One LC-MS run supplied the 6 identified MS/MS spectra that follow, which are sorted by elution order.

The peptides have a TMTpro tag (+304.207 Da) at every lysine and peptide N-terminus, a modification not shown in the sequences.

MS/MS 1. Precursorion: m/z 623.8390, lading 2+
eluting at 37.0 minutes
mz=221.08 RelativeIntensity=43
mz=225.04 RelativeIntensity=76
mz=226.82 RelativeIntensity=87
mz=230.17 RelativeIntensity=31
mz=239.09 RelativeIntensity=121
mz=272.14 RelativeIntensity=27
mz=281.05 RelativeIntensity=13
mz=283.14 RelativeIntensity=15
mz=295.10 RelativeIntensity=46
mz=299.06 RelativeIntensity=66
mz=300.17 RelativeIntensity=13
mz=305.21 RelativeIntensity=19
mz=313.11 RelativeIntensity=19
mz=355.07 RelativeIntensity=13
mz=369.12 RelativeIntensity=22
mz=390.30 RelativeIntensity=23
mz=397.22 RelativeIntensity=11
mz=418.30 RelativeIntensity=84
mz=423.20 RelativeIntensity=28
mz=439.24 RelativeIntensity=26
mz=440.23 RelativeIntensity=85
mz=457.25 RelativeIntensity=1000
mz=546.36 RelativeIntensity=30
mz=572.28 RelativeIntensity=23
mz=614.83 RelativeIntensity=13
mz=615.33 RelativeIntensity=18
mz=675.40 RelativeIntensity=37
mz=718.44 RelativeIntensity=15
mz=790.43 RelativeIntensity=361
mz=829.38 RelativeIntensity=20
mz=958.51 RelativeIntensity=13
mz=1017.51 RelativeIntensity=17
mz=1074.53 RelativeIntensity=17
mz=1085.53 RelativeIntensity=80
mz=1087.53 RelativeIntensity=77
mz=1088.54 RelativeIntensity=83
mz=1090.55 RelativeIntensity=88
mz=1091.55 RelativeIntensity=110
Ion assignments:
mz,ion
457.25,y4
790.43,b4
440.23,y4-NH3
418.30,b1
675.40,b3
546.36,b2
272.14,y2-NH3
439.24,y4-H2O
572.28,y5
390.30,a1
829.38,y7
305.21,tag ion
615.33,precursor-NH3++
283.14,internal PAN
614.83,precursor-H2O++
958.51,b6
Peptide call: LQEDPANR (very strong)
PTMs: only the fixed ones | Mass error: -0.3 ppm

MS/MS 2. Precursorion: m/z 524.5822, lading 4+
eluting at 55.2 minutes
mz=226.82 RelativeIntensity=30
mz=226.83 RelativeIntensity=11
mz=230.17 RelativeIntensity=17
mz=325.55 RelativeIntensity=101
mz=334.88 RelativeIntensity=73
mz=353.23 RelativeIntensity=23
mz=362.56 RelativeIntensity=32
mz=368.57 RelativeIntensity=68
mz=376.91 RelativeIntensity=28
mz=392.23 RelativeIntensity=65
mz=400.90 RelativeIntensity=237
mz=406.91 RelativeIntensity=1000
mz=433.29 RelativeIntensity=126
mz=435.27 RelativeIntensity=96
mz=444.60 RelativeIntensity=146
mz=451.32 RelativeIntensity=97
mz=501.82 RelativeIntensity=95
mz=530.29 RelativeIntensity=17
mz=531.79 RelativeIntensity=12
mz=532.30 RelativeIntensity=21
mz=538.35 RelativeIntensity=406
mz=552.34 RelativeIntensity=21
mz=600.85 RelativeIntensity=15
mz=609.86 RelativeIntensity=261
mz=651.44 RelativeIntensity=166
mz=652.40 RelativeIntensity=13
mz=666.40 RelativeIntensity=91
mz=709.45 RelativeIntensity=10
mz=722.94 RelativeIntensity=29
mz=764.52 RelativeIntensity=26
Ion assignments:
mz,ion
406.91,b6+++
538.35,y2
609.86,b6++
651.44,y3
444.60,b7+++
433.29,b3++
451.32,y1
501.82,b4++
666.40,b7++
334.88,b4+++
368.57,b5+++
722.94,b8++
764.52,y4
552.34,b5++
600.85,b6-H2O++
Peptide call: AKGHTDLLISK (very strong)
PTMs: only the fixed ones | Mass error: +0.7 ppm

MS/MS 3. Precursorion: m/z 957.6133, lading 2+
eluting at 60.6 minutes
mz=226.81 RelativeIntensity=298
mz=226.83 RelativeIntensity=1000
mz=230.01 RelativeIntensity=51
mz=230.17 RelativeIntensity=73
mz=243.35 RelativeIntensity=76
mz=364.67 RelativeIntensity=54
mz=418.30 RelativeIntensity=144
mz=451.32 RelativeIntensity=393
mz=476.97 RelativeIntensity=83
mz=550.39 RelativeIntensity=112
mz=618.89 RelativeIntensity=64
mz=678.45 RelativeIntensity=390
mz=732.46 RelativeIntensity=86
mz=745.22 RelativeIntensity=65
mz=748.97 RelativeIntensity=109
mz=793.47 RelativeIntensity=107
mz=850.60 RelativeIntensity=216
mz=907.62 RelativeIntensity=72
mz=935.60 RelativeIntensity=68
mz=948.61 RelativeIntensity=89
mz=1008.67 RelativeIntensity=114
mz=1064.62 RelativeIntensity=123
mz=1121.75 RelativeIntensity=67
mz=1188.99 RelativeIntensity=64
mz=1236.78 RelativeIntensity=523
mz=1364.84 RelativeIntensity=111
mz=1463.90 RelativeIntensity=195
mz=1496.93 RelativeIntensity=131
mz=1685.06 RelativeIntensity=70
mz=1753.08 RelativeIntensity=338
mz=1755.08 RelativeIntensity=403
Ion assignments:
mz,ion
1236.78,b6
451.32,y1
678.45,y4
850.60,b2
1463.90,b9
418.30,b1
1496.93,y9
1064.62,y8
1008.67,b4
550.39,y2
1364.84,b8
748.97,y9++
793.47,y5
948.61,precursor-H2O++
732.46,b9++
907.62,b3
1121.75,b5
618.89,b6++
Peptide call: IKGTLDGAVK (very strong)
PTMs: only the fixed ones | Mass error: -0.6 ppm

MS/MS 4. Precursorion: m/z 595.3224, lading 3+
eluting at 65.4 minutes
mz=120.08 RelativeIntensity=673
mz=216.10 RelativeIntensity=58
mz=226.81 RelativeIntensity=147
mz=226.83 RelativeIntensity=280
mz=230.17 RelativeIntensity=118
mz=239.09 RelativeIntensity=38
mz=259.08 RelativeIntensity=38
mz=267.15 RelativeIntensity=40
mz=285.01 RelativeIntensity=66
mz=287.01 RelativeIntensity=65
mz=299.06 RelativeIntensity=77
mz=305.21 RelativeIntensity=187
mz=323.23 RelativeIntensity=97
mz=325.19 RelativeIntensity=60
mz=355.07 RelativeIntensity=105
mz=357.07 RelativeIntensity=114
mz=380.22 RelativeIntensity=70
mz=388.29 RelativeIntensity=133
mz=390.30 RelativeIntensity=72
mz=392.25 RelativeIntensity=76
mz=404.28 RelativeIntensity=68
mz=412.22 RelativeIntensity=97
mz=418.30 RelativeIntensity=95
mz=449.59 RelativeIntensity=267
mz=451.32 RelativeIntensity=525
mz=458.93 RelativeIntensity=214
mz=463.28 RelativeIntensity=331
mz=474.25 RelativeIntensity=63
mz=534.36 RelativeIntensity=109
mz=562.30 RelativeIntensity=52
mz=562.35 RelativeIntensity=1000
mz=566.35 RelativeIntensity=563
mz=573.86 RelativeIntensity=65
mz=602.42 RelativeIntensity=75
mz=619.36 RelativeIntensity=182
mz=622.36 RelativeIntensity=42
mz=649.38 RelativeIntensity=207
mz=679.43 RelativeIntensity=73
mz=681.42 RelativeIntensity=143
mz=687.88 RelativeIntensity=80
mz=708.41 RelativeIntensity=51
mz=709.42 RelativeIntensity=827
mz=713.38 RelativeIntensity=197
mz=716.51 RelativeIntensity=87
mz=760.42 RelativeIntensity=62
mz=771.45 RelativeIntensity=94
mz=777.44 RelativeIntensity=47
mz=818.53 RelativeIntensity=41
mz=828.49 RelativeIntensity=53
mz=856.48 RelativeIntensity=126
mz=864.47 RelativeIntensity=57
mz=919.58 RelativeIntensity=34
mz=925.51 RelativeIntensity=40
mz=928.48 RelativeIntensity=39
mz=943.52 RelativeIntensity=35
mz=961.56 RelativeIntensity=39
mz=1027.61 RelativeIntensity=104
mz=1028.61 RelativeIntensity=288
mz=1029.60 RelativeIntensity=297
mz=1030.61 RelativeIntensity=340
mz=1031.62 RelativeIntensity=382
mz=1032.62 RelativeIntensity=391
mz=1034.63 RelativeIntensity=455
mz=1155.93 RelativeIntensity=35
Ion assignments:
mz,ion
562.35,b3
709.42,b4
120.08,Imm-F
566.35,y2
451.32,y1
463.28,b2
649.38,y3-CH4SO
713.38,y3
305.21,tag ion
681.42,a4
856.48,b5
534.36,a3
412.22,y4-H2O++
392.25,b1
216.10,internal SQ
864.47,y5-CH4SO
828.49,a5
777.44,y4-CH4SO
925.51,b6-H2O
928.48,y5
943.52,b6
Peptide call: SAVFFSQM[Oxidation]DK (very strong)
PTMs: oxidation on M8 | Mass error: -1.0 ppm

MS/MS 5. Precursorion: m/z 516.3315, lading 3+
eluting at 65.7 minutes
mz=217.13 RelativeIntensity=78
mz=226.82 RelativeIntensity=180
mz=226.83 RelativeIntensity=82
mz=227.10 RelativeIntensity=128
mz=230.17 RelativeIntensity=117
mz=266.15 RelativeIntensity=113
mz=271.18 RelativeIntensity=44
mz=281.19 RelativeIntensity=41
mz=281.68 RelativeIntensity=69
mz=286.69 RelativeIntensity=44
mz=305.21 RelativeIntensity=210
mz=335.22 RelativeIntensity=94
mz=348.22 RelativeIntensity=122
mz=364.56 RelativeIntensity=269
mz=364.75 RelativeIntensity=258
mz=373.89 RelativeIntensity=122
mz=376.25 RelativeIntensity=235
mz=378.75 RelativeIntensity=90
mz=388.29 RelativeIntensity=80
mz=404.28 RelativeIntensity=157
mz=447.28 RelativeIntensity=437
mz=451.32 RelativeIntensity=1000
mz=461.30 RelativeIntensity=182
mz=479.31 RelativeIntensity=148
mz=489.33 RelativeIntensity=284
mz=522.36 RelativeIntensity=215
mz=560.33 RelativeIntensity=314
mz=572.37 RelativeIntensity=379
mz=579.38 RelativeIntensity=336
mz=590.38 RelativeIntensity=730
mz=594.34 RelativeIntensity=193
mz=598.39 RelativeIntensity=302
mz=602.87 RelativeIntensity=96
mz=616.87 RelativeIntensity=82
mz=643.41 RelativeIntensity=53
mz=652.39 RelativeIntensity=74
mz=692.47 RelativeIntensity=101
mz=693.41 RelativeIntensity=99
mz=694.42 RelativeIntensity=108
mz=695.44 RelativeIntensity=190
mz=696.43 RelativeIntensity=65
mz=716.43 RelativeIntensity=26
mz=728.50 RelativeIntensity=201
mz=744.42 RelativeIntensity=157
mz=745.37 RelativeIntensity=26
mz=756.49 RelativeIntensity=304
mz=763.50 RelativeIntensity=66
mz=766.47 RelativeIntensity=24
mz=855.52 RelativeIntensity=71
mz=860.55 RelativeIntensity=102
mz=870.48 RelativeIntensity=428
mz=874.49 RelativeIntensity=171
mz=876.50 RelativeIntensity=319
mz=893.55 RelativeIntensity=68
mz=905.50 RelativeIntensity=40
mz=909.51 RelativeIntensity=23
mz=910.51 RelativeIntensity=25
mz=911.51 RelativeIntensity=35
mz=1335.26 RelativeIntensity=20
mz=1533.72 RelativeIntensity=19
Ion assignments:
mz,ion
451.32,y1
590.38,b3
572.37,b3-H2O
579.38,y2
489.33,b2
376.25,b1
305.21,tag ion
479.31,y6++
266.15,internal PPA
860.55,y5
855.52,b6
281.68,y2-NH3++
763.50,y4
766.47,b5-H2O
Peptide call: ALTPPALQK (very strong)
PTMs: only the fixed ones | Mass error: -0.8 ppm

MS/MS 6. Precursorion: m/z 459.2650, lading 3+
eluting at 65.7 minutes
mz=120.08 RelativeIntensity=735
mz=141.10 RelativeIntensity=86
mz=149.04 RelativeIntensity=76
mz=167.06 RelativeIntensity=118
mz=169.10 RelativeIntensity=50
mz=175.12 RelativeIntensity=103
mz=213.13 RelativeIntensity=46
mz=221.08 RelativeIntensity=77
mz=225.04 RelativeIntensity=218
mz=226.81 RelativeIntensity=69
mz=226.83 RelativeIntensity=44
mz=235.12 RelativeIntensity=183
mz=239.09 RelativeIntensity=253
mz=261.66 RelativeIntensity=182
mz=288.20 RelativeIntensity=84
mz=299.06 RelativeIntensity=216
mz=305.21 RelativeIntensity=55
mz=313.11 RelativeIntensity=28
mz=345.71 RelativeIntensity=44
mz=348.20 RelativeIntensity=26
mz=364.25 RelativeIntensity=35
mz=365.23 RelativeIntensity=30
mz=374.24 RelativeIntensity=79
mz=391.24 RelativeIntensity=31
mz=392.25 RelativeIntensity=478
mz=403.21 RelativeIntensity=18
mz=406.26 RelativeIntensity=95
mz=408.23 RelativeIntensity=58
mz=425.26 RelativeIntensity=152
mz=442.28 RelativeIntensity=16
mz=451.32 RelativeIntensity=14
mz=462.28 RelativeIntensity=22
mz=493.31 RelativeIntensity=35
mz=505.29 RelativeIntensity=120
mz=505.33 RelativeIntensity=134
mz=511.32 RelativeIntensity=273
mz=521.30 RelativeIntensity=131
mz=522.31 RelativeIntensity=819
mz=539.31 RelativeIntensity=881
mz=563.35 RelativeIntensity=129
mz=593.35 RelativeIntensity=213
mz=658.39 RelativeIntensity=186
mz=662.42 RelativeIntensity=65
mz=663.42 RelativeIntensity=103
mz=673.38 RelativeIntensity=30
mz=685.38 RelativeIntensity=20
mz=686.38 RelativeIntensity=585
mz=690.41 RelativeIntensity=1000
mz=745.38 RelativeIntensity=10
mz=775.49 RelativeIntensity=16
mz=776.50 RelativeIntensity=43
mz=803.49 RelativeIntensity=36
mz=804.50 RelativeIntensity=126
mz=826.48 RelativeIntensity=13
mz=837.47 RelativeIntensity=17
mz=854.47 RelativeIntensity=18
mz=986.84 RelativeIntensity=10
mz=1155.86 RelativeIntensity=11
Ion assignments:
mz,ion
690.41,y6
539.31,b2
522.31,y4
120.08,Imm-F
686.38,b3
392.25,b1
511.32,a2
593.35,y5
658.39,a3
235.12,internal PH
261.66,y4++
425.26,y3
521.30,b2-H2O
505.29,y4-NH3
175.12,y1
141.10,internal PA-CO
288.20,y2
408.23,y3-NH3
305.21,tag ion
169.10,internal PA
213.13,y3++
345.71,y6++
364.25,a1
673.38,y6-NH3
348.20,internal PHL
403.21,internal PAPH
854.47,b5
837.47,y7
826.48,a5
Peptide call: SFFPAPHLR (very strong)
PTMs: only the fixed ones | Mass error: -0.1 ppm

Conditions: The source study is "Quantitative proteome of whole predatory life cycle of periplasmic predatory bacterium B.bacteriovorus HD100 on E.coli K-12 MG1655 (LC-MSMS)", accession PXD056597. The specimen is from Bdellovibrio bacteriovorus HD100. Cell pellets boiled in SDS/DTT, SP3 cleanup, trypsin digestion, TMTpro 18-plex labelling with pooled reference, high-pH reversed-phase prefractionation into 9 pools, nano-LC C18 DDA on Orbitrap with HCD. Sample details: strain: HD100 and K-12 MG1655; material: cell pellet; genotype: wild type; medium: Ca/HEPES buffer. The digest was prepared with trypsin. These spectra were measured on Orbitrap Fusion Lumos.